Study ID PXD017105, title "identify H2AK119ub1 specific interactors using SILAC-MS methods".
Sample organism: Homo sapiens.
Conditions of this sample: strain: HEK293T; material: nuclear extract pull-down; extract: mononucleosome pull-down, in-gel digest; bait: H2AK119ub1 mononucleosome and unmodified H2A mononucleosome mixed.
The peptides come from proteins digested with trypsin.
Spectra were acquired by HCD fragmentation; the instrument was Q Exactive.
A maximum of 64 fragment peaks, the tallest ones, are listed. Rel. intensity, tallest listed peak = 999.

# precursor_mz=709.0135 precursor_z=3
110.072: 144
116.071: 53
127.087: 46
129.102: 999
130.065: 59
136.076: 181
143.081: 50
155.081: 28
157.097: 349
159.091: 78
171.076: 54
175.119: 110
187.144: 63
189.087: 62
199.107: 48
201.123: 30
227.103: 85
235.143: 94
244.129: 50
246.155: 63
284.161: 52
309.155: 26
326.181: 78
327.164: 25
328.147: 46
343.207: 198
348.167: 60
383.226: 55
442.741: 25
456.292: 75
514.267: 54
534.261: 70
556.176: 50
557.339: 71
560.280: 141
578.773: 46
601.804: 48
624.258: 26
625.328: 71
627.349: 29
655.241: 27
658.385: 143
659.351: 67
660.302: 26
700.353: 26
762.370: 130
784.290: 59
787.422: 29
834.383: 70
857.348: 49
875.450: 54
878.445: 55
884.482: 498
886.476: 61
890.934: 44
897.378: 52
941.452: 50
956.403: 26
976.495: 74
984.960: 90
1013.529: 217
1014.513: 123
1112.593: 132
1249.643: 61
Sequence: GVSTLC(+57.02)EEHVEPETTLPAR, very strong, 99%
Mods: carbamidomethylation on C6
Chemical formula: C89H145N25O33S
Error: +1.4 ppm
Share of listed intensity explained: 66%
Protein match: Lysine-rich nucleolar protein 1 (KNOP1, Q1ED39)
Protein positions: 73-91
Taxon: Homo sapiens
Residues whose order the peaks leave open: G1-V2, C6-E8
Assigned peaks: 129.102 (a2) | 884.482 (y8) | 157.097 (b2) | 1013.529 (y9) | 343.207 (y3) | 110.072 (Imm-H) | 658.385 (y6) | 1112.593 (y10) | 175.119 (y1) | 984.960 (y17(2+)) | 227.103 (internal-EP) | 326.181 (y3-NH3) | 456.292 (y4) | 557.339 (y5) | 625.328 (y11(2+)) | 834.383 (y14(2+)) | 246.155 (y2) | 189.087 (internal-ST) | 1249.643 (y11) | 383.226 (internal-TLPA) | 171.076 (internal-ST-H2O) | 941.452 (y16(2+)) | 556.176 (internal-C(+57.02)EEH) | 244.129 (b3) | 199.107 (internal-EP-CO) | 328.147 (internal-PET) | 890.934 (y15(2+)) | 787.422 (y7) | 442.741 (y8(2+)) | 327.164 (b4-H2O)